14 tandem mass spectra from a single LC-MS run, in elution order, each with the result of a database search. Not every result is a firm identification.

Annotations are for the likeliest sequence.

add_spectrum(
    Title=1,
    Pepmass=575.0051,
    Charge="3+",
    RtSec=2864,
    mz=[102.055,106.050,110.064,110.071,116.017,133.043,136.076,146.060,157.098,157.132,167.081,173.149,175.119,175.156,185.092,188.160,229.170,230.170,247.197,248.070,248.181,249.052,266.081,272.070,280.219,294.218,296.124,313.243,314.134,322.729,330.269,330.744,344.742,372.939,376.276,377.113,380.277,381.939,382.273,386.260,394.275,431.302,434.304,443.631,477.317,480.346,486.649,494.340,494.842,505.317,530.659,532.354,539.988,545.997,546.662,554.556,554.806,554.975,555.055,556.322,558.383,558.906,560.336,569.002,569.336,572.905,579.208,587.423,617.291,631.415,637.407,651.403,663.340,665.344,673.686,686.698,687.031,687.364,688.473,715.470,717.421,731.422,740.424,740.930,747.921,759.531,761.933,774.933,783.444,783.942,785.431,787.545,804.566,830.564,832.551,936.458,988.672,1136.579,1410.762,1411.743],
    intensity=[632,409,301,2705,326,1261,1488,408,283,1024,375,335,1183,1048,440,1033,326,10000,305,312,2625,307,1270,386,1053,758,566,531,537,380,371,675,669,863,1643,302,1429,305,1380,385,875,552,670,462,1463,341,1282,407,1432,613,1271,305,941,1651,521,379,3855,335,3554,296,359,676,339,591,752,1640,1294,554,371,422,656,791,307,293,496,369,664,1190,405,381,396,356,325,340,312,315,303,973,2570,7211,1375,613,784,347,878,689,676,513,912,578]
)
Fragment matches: 106.05 y1, 266.08 y2, 579.21 y5, 936.46 y6, 1136.58 y8, 587.42 b1, 294.22 b1(2+), 688.47 b2, 344.74 b2(2+), 787.55 b3, 394.28 b3(2+), 572.91 b4(2+), 248.07 y2-18, 377.11 y3-18, 569.00 p-18(3+), 569.34 p-17(3+), 102.06 immonium E, 133.04 immonium C(cam), 230.17 whole tag
Matches:
- [TMT6plex]-K[TMT6plex]TVK[TMT6plex]PSEC[Carbamidomethyl]S - low

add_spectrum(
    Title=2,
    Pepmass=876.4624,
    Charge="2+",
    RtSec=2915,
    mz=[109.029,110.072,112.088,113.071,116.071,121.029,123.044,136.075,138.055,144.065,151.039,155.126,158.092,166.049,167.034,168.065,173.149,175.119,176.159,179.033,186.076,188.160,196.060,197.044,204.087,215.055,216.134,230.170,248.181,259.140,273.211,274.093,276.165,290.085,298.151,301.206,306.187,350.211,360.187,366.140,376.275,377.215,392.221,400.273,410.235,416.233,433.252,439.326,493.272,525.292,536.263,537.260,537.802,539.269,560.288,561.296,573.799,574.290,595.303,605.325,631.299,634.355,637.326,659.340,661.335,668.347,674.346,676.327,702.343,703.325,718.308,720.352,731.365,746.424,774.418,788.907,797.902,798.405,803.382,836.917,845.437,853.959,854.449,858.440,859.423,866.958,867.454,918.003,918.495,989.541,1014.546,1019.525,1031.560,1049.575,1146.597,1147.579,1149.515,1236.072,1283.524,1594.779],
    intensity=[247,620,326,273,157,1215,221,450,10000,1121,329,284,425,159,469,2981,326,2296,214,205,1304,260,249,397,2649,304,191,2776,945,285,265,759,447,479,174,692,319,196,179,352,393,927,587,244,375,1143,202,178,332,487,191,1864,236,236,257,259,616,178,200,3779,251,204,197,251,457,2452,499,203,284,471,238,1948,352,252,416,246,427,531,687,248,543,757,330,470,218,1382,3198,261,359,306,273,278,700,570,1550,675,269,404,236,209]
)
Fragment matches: 175.12 y1, 276.17 y2, 377.22 y3, 605.33 y5, 720.35 y6, 668.35 y12(2+), 301.21 b1, 416.23 b2, 560.29 b4, 661.34 b5, 774.42 b6, 1031.56 b8, 1146.60 b9, 573.80 b9(2+), 788.91 b13(2+), 158.09 y1-17, 259.14 y2-17, 360.19 y3-17, 702.34 y6-18, 703.33 y6-17, 858.44 y7-18, 859.42 y7-17, 659.34 y12-18(2+), 1014.55 b8-17, 273.21 a1, 746.42 a6, 866.96 p-18(2+), 867.45 p-17(2+), 112.09 immonium R-17, 230.17 whole tag, 561.30 b4 iso1
Matches:
- [TMT6plex]-ADGSTITRN[Deamidated]VETTR selected as M+1 - fairly high
Modified residues: a TMT 6/10/11-plex tag on the N-terminus and deamidation on N9 | Bond coverage: 10 of 13

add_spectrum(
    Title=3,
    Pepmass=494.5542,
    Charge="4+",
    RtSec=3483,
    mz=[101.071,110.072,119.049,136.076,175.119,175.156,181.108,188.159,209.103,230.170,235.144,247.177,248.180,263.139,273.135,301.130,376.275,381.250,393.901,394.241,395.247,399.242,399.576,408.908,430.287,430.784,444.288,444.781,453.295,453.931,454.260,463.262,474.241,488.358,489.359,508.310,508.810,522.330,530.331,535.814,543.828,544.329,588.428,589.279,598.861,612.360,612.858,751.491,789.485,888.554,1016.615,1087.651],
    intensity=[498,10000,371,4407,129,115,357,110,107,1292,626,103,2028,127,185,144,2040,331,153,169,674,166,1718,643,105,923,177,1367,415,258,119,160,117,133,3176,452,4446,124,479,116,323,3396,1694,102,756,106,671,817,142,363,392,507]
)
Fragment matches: no ion series assigned
Matches: no reliable match

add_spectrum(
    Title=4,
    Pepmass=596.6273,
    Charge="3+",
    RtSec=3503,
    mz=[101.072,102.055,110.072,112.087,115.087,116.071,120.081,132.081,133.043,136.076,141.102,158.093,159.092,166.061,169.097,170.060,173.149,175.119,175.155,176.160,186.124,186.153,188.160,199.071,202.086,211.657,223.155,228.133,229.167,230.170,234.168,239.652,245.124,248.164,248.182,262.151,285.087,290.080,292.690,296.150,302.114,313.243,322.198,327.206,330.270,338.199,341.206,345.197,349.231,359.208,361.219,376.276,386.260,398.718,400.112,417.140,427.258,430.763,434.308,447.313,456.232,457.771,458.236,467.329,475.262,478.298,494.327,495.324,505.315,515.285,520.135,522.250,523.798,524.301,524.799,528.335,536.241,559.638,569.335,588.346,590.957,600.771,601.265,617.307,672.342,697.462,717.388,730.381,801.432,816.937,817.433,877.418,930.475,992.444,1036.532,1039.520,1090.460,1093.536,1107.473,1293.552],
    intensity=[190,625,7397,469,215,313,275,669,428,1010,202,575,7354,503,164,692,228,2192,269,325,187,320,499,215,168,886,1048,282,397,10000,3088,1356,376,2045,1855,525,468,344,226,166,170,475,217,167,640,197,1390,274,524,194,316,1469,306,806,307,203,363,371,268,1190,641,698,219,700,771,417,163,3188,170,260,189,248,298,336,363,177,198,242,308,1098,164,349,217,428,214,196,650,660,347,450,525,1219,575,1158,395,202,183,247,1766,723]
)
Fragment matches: 175.12 y1, 262.15 y2, 361.22 y3, 475.26 y4, 588.35 y5, 717.39 y6, 877.42 y7, 992.44 y8, 1107.47 y9, 1293.55 y10, 495.32 b2, 248.16 b2(2+), 341.21 b3(2+), 398.72 b4(2+), 456.23 b5(2+), 600.77 b7(2+), 158.09 y1-17, 245.12 y2-17, 458.24 y4-17, 478.30 b2-17, 239.65 b2-17(2+), 330.27 a1, 467.33 a2, 590.96 p-17(3+), 228.13 internal-LN, 290.08 internal-C[Carbamidomethyl]E, 302.11 internal-WD, 417.14 internal-WDD, 520.14 internal-DDC[Carbamidomethyl]E, 102.06 immonium E, 110.07 immonium H, 112.09 immonium R-17, 133.04 immonium C(cam), 159.09 immonium W, 230.17 whole tag
Matches:
- [TMT6plex]-KHWDDC[Carbamidomethyl]ELNVSR - low
- K[TMT6plex]HWDDC[Carbamidomethyl]ELNVSR - low
Localization is not certain.

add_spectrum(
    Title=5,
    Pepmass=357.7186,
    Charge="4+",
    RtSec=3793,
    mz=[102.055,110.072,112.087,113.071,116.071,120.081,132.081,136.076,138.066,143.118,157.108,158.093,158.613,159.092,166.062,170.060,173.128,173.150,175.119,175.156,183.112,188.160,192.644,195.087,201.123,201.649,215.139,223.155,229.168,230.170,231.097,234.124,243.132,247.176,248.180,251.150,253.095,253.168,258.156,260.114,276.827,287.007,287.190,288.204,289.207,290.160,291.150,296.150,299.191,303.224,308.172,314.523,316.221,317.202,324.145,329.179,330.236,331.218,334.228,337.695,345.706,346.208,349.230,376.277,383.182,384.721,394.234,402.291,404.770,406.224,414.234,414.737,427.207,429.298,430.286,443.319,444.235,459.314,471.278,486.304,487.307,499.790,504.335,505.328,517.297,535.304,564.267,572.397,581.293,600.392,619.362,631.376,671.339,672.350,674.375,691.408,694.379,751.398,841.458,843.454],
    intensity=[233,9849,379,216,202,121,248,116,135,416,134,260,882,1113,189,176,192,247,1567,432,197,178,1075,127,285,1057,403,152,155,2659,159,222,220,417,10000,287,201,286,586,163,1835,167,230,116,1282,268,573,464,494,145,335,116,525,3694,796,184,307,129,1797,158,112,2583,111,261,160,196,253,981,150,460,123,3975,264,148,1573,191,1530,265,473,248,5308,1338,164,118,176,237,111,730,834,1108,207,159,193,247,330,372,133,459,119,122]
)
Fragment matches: no ion series assigned
Matches: not identified

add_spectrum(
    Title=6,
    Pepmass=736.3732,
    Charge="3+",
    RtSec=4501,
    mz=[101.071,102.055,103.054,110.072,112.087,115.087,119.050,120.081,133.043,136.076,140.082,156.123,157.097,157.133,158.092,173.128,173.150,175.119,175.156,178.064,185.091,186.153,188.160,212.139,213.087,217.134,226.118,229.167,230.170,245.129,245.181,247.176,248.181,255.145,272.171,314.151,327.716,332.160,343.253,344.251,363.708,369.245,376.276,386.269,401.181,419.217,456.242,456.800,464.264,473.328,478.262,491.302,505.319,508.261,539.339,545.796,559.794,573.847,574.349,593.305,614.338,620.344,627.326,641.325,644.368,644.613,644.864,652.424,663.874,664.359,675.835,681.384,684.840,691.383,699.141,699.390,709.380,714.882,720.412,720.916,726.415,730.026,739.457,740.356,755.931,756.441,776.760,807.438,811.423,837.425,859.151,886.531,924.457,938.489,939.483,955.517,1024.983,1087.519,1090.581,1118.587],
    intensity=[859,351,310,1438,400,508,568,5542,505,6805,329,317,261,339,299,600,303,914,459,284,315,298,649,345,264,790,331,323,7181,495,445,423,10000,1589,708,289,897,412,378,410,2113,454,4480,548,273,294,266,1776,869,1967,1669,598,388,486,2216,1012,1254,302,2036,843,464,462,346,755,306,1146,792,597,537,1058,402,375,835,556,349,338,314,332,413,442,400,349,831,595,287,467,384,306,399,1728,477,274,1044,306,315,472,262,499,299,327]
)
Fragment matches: 175.12 y1, 272.17 y2, 593.31 y5, 837.43 y7, 419.22 y7(2+), 924.46 y8, 1087.52 y9, 740.36 y12(2+), 386.27 b1, 726.42 b4, 363.71 b4(2+), 955.52 b6, 478.26 b6(2+), 1118.59 b7, 559.79 b7(2+), 641.33 b8(2+), 684.84 b9(2+), 158.09 y1-17, 255.15 y2-17, 245.13 y4-17(2+), 709.38 b4-17, 938.49 b6-17, 675.84 b9-18(2+), 1090.58 a7, 730.03 p-17(3+), 314.15 internal-SPF-18, 332.16 internal-SPF, 101.07 immonium Q, 112.09 immonium R-17, 120.08 immonium F, 136.08 immonium Y, 230.17 whole tag
Matches:
- [TMT6plex]-RPQDTQYYSPFSSFPR selected as M+2 - high
Modified residues: a TMT 6/10/11-plex tag on the N-terminus | Bond coverage: 9 of 15

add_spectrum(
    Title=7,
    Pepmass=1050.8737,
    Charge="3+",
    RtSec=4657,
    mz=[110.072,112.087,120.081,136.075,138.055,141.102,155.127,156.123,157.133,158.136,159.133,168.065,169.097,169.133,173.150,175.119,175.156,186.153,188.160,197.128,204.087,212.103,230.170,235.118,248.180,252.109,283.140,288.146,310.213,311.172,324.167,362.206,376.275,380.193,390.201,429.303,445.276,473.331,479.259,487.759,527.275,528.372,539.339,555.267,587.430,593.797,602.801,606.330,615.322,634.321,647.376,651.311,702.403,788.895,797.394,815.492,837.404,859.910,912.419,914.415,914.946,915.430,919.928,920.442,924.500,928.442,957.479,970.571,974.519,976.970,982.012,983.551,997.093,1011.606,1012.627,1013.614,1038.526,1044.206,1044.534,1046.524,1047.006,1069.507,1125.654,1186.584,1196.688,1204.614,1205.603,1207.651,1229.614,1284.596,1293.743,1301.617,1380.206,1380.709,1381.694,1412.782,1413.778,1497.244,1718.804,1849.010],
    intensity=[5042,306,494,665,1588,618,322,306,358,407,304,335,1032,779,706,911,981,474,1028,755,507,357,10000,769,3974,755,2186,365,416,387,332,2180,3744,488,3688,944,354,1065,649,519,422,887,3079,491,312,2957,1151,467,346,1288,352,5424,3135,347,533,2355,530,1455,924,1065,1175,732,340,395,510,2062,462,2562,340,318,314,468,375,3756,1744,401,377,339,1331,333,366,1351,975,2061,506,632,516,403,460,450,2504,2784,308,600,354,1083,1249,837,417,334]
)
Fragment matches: 376.28 y1, 539.34 y2, 702.40 y3, 815.49 y4, 1011.61 y6, 1125.65 y7, 1196.69 y8, 1293.74 y9, 647.38 y9(2+), 924.50 y14(2+), 982.01 y15(2+), 1380.21 y22(2+), 390.20 b1, 634.32 b3, 974.52 b6, 487.76 b6(2+), 1186.58 b8, 593.80 b8(2+), 1301.62 b9, 651.31 b9(2+), 1718.80 b13, 859.91 b13(2+), 928.44 b14(2+), 976.97 b15(2+), 1069.51 b17(2+), 1413.78 y10-17, 957.48 b6-17, 527.28 b7-18(2+), 1284.60 b9-17, 919.93 b14-17(2+), 362.21 a1, 606.33 a3, 1044.21 p-18(3+), 1044.53 p-17(3+), 141.10 internal-PA-28, 169.10 internal-PA, 169.13 internal-PV-28, 197.13 internal-PV, 212.10 internal-NP, 235.12 internal-HP, 252.11 internal-NH, 283.14 internal-PAN, 310.21 internal-PVL, 311.17 internal-NPV, 380.19 internal-PANP, 479.26 internal-PANPV, 110.07 immonium H, 112.09 immonium R-17, 120.08 immonium F, 136.08 immonium Y, 230.17 whole tag, 1380.71 y22(2+) iso1
Matches:
- [TMT6plex]-C[Carbamidomethyl]PFPSRPDN[Deamidated]GFVNHPANPVLYYK[TMT6plex] selected as M+2 - fairly high
Modified residues: a TMT 6/10/11-plex tag on the N-terminus, carbamidomethylation on C1, deamidation on N9 and a TMT 6/10/11-plex tag on K23 | Bond coverage: 14 of 22

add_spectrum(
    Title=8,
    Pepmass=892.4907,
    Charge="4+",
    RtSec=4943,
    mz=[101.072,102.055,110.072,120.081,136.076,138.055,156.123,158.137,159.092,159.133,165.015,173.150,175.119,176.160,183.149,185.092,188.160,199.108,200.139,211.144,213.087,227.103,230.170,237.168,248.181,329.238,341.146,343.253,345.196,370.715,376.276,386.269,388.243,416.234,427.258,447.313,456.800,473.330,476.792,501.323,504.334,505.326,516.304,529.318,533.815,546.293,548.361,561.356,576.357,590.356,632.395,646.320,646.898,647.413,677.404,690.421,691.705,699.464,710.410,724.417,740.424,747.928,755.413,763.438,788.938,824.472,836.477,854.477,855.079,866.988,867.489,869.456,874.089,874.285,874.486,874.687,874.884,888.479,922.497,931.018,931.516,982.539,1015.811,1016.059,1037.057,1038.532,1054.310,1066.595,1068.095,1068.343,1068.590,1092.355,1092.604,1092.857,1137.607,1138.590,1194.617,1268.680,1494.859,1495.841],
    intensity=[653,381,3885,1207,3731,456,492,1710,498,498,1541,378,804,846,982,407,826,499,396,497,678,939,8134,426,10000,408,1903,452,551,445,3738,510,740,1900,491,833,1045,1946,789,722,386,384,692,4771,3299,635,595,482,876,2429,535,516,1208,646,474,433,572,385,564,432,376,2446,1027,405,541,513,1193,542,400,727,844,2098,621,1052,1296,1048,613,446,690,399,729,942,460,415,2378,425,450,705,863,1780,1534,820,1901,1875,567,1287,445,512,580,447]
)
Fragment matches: 175.12 y1, 386.27 b1, 740.42 b4, 370.72 b4(2+), 427.26 b5(2+), 476.79 b6(2+), 533.82 b7(2+), 590.36 b8(2+), 646.90 b9(2+), 690.42 b10(2+), 1494.86 b11, 747.93 b11(2+), 836.48 b5-17, 101.07 immonium Q, 102.06 immonium E, 110.07 immonium H, 120.08 immonium F, 230.17 whole tag
Matches:
- [TMT6plex]-RPQELVNLLSDPDQGVEVTGHFETAK[TMT6plex]AR selected as M+2 - medium

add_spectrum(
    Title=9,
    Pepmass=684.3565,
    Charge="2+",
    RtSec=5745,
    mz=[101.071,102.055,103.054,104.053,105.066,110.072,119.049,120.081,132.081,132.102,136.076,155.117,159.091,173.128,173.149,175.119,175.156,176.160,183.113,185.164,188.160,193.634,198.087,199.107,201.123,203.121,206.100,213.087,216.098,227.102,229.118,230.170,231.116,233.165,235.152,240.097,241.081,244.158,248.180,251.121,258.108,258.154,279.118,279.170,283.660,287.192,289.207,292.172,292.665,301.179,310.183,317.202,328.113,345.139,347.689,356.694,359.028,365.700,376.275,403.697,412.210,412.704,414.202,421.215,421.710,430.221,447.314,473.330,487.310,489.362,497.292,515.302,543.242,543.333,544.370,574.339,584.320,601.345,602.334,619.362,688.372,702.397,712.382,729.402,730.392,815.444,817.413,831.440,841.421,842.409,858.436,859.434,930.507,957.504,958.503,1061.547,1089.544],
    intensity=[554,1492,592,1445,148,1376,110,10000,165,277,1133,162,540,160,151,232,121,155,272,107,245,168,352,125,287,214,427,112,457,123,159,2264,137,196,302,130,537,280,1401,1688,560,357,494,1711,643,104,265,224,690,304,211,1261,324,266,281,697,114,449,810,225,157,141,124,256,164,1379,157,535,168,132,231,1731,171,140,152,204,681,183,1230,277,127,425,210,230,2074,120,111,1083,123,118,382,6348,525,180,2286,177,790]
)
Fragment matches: 132.10 y1, 279.17 y2, 317.20 b1, 515.30 b3, 602.33 b4, 730.39 b5, 859.43 b6, 958.50 b7, 1089.54 b8, 497.29 b3-18, 584.32 b4-18, 712.38 b5-18, 841.42 b6-18, 842.41 b6-17, 289.21 a1, 487.31 a3, 574.34 a4, 702.40 a5, 831.44 a6, 930.51 a7, 1061.55 a8, 198.09 internal-SQ-18, 199.11 internal-PT, 201.12 internal-EV-28, 203.12 internal-VM-28, 216.10 internal-SQ, 229.12 internal-EV, 231.12 internal-VM, 240.10 internal-QE-18, 251.12 internal-MF-28, 258.11 internal-QE, 279.12 internal-MF, 345.14 internal-SQE, 543.24 internal-PTSQE, 101.07 immonium Q, 102.06 immonium E, 104.05 immonium M, 120.08 immonium F, 230.17 whole tag
Matches:
- [TMT6plex]-SPTSQEVMFL - high
Modified residues: a TMT 6/10/11-plex tag on the N-terminus | Bond coverage: 8 of 9

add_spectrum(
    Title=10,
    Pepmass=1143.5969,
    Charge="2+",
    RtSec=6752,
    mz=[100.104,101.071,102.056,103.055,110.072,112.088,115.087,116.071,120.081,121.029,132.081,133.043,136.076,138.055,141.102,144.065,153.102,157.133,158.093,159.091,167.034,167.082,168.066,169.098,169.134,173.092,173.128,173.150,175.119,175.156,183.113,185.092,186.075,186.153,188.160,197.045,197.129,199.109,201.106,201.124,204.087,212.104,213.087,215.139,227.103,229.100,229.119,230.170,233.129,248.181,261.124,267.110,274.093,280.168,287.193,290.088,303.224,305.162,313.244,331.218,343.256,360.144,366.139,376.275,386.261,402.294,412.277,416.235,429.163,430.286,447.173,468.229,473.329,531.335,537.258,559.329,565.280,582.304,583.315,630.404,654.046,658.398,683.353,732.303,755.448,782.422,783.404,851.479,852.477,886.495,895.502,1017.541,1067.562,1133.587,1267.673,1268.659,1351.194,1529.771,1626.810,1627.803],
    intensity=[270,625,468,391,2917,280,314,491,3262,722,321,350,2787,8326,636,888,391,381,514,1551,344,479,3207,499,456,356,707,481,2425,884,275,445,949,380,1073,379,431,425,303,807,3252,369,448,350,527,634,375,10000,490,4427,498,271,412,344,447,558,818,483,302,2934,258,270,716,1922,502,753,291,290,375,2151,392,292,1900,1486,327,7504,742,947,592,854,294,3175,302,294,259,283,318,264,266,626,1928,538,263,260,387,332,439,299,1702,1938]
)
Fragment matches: 175.12 y1, 582.30 y4, 683.35 y5, 782.42 y6, 895.50 y7, 1067.56 y9, 1267.67 y11, 1529.77 y13, 1626.81 y14, 331.22 b1, 430.29 b2, 559.33 b3, 658.40 b4, 755.45 b5, 886.50 b6, 1017.54 b7, 158.09 y1-17, 305.16 y2-17, 468.23 y3-17, 565.28 y4-17, 412.28 b2-18, 303.22 a1, 402.29 a2, 531.34 a3, 630.40 a4, 1133.59 p-18(2+), 360.14 internal-PMM, 447.17 internal-PMMS, 102.06 immonium E, 112.09 immonium R-17, 120.08 immonium F, 136.08 immonium Y, 230.17 whole tag, 1627.80 y14 iso1
Matches:
- [TMT6plex]-TVEVPMMSIGDLVTPYFR selected as M+2 - high
Modified residues: a TMT 6/10/11-plex tag on the N-terminus | Bond coverage: 13 of 17

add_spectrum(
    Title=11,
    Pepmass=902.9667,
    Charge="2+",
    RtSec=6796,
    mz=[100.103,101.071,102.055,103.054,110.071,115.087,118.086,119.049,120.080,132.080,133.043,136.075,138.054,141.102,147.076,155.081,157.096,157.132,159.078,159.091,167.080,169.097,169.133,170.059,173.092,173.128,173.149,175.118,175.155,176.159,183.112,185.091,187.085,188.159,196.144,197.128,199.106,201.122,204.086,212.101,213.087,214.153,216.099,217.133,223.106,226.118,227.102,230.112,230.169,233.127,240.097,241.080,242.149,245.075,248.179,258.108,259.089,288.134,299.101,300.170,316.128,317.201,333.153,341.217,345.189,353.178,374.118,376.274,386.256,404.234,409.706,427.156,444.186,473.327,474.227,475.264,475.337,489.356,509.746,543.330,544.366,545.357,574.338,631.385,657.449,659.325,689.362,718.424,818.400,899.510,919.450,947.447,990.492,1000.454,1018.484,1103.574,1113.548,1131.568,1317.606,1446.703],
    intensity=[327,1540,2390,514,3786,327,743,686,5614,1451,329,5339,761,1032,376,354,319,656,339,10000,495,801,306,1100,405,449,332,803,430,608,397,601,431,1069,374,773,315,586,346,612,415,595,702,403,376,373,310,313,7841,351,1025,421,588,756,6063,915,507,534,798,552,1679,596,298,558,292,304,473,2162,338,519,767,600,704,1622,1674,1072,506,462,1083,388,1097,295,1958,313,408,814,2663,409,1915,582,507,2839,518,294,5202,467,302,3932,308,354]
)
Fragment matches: 118.09 y1, 317.20 b1, 404.23 b2, 475.26 b3, 574.34 b4, 689.36 b5, 818.40 b6, 947.45 b7, 1018.48 b8, 1131.57 b9, 1446.70 b11, 341.22 y3-18, 1113.55 b9-18, 919.45 a7, 990.49 a8, 1103.57 a9, 374.12 internal-DEE, 444.19 internal-WEQ, 101.07 immonium Q, 102.06 immonium E, 159.09 immonium W, 230.17 whole tag
Matches:
- [TMT6plex]-SSAVDEEALWEQLV - high
Modified residues: a TMT 6/10/11-plex tag on the N-terminus | Bond coverage: 11 of 13

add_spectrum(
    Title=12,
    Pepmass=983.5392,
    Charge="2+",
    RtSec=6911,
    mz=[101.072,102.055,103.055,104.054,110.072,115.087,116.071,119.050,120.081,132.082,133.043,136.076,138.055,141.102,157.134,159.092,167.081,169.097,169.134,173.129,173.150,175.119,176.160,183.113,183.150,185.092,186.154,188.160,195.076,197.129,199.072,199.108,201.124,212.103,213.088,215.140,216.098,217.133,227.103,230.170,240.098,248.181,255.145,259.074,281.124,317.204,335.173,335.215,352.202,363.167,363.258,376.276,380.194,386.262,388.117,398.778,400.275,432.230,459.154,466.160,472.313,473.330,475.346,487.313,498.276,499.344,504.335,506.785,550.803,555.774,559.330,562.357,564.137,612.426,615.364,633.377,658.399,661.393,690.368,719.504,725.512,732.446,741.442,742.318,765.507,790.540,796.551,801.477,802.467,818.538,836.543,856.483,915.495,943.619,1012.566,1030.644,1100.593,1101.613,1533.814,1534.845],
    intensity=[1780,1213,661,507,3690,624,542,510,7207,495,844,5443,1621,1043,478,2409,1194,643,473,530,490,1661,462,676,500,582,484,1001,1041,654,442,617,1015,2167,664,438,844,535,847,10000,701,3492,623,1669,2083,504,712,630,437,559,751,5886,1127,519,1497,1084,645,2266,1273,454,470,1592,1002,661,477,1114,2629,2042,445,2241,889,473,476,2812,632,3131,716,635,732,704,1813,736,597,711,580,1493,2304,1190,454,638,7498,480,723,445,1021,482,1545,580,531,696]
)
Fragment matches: 116.07 y1, 400.28 b2, 499.34 b3, 612.43 b4, 725.51 b5, 796.55 b6, 943.62 b7, 1030.64 b8, 101.07 immonium Q, 120.08 immonium F, 133.04 immonium C(cam), 136.08 immonium Y, 230.17 whole tag
Matches:
- [TMT6plex]-GLVLIAFSQYLQQC[Carbamidomethyl]P - fairly high
Modified residues: a TMT 6/10/11-plex tag on the N-terminus and carbamidomethylation on C14 | Bond coverage: 8 of 14

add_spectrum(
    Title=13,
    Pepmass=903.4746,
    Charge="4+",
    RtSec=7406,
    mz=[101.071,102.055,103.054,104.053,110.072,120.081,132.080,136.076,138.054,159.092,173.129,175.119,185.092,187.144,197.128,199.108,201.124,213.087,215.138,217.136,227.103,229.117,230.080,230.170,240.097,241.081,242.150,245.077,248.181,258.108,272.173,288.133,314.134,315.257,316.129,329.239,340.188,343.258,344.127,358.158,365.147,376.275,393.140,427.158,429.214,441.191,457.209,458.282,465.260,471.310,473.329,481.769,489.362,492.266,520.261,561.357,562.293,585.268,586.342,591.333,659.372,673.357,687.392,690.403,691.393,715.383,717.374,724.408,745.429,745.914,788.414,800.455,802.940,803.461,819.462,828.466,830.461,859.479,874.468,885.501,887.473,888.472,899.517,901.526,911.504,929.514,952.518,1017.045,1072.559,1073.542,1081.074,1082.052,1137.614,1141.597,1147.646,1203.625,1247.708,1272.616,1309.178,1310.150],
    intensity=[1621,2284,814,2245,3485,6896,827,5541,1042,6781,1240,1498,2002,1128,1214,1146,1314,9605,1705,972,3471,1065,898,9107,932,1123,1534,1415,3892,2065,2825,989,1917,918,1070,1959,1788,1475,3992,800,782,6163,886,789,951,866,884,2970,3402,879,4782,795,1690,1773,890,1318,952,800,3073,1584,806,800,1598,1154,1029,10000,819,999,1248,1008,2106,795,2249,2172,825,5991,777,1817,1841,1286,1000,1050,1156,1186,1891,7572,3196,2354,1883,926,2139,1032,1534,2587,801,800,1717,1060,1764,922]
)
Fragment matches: 175.12 y1, 272.17 y2, 329.24 b1, 458.28 b2, 586.34 b3, 715.38 b4, 828.47 b5, 929.51 b6, 1141.60 b8, 492.27 y4-64, 591.33 y5-64, 690.40 y6-64, 1247.71 y11-64, 911.50 b6-18, 687.39 a4, 901.53 a6, 314.13 internal-TPD, 344.13 internal-PDM, 429.21 internal-EWL, 457.21 internal-PDML, 585.27 internal-PDMLQ, 101.07 immonium Q, 102.06 immonium E, 104.05 immonium M, 110.07 immonium H, 159.09 immonium W, 230.17 whole tag
Matches:
- [TMT6plex]-VEQELTPDMLQEWLDELTETLLVVHM[Oxidation]PR selected as M+1 - medium
- [TMT6plex]-VEQELTPDM[Oxidation]LQEWLDELTETLLVVHMPR selected as M+1 - very low
Localization is not certain.

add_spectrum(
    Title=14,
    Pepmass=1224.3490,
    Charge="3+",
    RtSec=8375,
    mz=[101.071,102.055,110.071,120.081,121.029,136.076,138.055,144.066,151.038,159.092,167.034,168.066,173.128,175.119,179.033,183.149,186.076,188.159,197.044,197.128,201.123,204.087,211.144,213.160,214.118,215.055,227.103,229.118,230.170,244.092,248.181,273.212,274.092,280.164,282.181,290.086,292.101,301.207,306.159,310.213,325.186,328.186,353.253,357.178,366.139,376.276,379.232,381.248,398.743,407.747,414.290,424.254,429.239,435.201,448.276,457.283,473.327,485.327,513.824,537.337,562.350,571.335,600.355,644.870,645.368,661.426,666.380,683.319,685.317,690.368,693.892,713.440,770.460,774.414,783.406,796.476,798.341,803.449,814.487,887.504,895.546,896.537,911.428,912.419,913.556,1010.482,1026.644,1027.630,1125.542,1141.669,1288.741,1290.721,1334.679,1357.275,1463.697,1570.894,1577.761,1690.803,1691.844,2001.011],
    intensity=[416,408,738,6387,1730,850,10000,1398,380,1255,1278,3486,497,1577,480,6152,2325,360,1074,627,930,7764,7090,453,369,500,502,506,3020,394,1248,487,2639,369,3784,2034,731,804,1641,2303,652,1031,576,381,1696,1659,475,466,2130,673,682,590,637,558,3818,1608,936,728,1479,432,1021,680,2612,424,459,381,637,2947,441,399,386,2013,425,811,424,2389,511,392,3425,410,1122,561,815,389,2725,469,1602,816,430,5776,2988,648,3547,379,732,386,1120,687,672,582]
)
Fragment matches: 175.12 y1, 306.16 y2, 435.20 y3, 683.32 y5, 798.34 y6, 911.43 y7, 1334.68 y11, 1577.76 y13, 301.21 b1, 414.29 b2, 485.33 b3, 600.36 b4, 713.44 b5, 814.49 b6, 913.56 b7, 1026.64 b8, 1141.67 b9, 1288.74 b10, 796.48 b6-18, 895.55 b7-18, 273.21 a1, 282.18 internal-PIA, 310.21 internal-VPL, 325.19 internal-PIN, 328.19 internal-VLD, 357.18 internal-LNE, 381.25 internal-PIAV, 424.25 internal-PINV, 537.34 internal-PLVLN, 666.38 internal-PLVLNE, 102.06 immonium E, 120.08 immonium F, 230.17 whole tag
Matches:
- [TMT6plex]-ALADLTVLDFPIAVPLVLNEPINVIDTFEMR selected as M+3 - fairly high
Modified residues: a TMT 6/10/11-plex tag on the N-terminus | Bond coverage: 18 of 30

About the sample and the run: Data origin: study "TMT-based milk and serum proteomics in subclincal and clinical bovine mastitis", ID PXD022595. This one is from Bos taurus. Sample conditions: material: serum. The proteins were cleaved with trypsin. The measurements were made on Q Exactive.